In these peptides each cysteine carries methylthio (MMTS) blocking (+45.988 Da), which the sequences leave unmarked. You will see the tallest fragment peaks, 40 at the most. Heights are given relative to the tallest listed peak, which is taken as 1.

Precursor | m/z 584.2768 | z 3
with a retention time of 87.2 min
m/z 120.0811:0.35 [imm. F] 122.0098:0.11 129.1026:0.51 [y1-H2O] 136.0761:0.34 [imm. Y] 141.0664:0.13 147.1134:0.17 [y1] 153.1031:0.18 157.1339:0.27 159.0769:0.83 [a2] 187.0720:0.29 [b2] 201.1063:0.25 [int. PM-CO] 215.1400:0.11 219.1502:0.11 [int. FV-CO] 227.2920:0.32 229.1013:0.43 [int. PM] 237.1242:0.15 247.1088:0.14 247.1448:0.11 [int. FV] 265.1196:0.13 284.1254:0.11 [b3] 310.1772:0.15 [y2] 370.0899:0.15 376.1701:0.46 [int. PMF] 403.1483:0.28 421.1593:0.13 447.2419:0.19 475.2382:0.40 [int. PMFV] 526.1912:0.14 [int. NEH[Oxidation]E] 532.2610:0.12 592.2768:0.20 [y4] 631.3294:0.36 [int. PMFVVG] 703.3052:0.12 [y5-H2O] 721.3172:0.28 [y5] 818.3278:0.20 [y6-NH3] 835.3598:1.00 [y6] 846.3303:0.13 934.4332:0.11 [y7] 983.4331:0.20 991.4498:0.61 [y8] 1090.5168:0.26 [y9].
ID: DAPMFVVGVNEH[Oxidation]EYK
Match probability: 75%
Alternatives: another sequence or form (25%)

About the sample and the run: The biological material was derived from Arabidopsis thaliana. Recorded for this sample: strain: Col-0; material: seedlings, 7-day-old; extract: streptavidin pull-down of biotinylated proteins, on-bead trypsin digest. The protease used was trypsin. MS instrument: Orbitrap Exploris 480 | fragmentation: HCD.